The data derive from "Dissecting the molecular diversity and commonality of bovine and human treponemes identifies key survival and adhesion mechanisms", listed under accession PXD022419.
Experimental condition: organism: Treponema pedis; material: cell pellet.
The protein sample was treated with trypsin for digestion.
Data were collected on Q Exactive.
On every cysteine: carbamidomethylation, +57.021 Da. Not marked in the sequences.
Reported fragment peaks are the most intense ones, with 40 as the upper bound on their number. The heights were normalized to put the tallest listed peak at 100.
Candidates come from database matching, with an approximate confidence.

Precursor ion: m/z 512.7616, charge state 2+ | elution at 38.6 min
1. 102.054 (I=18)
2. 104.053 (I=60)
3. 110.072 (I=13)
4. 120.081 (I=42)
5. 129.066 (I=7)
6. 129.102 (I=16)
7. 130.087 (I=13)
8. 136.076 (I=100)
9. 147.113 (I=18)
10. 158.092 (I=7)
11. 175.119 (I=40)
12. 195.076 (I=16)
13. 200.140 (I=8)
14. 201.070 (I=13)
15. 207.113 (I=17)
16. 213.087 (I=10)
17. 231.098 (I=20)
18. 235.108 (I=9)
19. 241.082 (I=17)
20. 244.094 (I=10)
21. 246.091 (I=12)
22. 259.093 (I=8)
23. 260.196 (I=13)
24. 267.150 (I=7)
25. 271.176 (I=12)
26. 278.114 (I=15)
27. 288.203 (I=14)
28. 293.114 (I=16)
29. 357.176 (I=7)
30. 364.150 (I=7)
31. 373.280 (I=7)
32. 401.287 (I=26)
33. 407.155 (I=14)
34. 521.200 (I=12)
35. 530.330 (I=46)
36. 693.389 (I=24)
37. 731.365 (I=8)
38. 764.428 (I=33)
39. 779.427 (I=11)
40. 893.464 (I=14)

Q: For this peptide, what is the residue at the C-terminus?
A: It is lysine (K).

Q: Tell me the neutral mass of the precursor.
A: 1023.509 Da, found by subtracting 1.00728 from the m/z and multiplying the difference by 2.

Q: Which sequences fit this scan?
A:
1. MNYNEILK 99%

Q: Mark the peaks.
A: imm. E (102.054); imm. M (104.053); y1-18 (129.102); y1-17 (130.087); imm. Y (136.076); y1 (147.113); b2 (246.091); y2 (260.196); int NEI (357.176); y3 (373.280); int YNE (407.155); int NYNE (521.200); y6 (779.427); y7 (893.464)

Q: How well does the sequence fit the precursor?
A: The mass error is +2.7 ppm, as the calculated m/z is 512.7602.

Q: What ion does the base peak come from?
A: m/z 136.076 = imm. Y; the immonium ion of tyrosine.

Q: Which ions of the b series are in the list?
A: b2.

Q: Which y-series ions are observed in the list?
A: y1, y2, y3, y6 and y7.